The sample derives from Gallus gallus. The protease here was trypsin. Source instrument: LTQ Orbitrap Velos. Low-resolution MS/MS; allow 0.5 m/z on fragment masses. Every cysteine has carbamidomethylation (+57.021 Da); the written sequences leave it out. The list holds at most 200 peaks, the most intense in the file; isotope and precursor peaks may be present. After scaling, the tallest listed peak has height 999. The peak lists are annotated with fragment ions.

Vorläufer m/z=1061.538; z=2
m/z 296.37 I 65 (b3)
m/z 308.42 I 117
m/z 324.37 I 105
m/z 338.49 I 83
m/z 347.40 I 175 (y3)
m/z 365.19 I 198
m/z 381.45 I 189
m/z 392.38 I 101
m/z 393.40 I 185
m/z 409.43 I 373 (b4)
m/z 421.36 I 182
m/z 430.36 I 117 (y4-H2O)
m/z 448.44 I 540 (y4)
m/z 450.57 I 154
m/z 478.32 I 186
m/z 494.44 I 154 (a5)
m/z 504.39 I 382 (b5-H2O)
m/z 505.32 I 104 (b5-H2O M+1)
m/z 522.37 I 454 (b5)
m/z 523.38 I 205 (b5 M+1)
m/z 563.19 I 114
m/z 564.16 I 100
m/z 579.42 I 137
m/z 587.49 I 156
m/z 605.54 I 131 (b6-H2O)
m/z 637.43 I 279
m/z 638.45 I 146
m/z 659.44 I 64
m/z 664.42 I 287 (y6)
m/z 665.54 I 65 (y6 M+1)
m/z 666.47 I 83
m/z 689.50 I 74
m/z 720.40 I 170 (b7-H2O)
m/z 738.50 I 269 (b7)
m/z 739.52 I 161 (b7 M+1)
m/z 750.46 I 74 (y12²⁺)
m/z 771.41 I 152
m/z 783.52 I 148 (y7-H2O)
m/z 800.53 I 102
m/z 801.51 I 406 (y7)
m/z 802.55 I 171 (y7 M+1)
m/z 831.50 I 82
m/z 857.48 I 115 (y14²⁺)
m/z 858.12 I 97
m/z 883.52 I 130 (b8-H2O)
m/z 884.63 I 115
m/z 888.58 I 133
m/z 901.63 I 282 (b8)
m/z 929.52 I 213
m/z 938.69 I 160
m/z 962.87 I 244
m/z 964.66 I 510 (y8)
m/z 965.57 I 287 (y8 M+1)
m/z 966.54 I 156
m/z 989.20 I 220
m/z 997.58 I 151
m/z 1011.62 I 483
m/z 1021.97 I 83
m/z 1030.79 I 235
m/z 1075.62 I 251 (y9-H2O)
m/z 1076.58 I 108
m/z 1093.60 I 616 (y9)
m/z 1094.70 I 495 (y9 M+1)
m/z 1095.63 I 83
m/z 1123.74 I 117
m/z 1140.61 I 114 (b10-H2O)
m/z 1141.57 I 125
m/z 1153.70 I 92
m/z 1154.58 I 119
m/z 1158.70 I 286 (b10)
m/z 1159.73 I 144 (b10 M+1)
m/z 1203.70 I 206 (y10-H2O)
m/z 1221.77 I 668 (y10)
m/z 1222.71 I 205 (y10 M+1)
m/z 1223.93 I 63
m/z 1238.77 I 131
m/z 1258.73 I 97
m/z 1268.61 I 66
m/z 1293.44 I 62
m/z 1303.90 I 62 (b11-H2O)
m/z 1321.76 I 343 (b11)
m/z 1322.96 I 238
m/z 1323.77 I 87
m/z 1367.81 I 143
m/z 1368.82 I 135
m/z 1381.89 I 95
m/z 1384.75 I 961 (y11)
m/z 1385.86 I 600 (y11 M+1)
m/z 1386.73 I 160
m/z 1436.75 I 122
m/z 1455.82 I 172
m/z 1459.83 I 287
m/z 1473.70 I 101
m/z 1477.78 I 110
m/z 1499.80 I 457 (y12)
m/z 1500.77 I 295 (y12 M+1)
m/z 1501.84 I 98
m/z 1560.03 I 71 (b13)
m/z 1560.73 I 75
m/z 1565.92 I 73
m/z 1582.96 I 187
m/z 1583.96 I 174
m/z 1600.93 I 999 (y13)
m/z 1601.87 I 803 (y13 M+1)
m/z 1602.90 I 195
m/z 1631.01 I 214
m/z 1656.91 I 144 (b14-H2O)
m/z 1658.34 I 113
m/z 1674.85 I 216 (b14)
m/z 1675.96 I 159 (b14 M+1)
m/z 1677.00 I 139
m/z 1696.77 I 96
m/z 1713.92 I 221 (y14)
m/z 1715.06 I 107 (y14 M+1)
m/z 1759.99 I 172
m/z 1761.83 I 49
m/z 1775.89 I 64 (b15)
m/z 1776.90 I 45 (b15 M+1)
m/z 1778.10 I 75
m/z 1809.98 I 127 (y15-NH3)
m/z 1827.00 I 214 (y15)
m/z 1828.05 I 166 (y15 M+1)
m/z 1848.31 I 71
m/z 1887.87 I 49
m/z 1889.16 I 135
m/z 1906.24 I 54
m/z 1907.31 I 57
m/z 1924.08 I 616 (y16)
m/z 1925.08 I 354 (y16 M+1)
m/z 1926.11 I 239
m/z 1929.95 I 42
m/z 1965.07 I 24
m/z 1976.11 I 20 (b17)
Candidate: TPPLITDYKEYHTDTTVK
Certainty: 99%
Modified residues: none | Elemental formula: C96H148N22O32 | Monoisotopic mass: 2121.0630 Da | Explained intensity: 60% | Cleavages seen: 15 of 17 | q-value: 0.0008 | Organism: Gallus gallus | Observed mass: 2121.061 Da